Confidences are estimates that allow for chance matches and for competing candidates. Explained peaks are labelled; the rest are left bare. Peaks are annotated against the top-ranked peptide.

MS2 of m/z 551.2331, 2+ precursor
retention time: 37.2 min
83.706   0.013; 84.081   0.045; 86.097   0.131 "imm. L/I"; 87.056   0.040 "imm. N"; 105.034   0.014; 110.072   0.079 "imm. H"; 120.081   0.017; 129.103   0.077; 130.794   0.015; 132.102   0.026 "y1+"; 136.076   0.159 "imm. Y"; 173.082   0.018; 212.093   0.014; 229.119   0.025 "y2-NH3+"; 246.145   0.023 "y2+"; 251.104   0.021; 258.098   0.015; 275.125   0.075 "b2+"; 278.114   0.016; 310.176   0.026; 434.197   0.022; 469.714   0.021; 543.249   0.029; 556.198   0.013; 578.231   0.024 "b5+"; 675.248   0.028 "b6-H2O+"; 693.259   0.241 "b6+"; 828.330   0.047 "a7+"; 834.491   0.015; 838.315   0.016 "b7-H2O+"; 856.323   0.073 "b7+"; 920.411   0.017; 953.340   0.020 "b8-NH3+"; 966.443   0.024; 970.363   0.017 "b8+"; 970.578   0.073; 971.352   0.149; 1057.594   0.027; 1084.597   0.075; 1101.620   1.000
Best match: HHSSEDYNL, probability 99%
PTMs: none
Precursor mass error: -0.6 ppm
Protein: Alkylglycerol monooxygenase (AGMO, Q6ZNB7)
Protein positions: 148-156
Neutral mass: 1100.452 Da

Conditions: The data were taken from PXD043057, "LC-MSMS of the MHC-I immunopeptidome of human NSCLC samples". Sample: Homo sapiens. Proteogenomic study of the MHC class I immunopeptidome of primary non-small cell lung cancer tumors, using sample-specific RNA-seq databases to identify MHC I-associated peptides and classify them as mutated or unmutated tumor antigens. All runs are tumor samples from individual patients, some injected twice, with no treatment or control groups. Recorded for this sample: material: lung tumor tissue; clinical group: non-small cell lung carcinoma; extract: MHC class I immunoprecipitation (W6/32), eluted peptides. No enzymatic digestion preceded the measurement of these peptides. Recorded on orbitrap.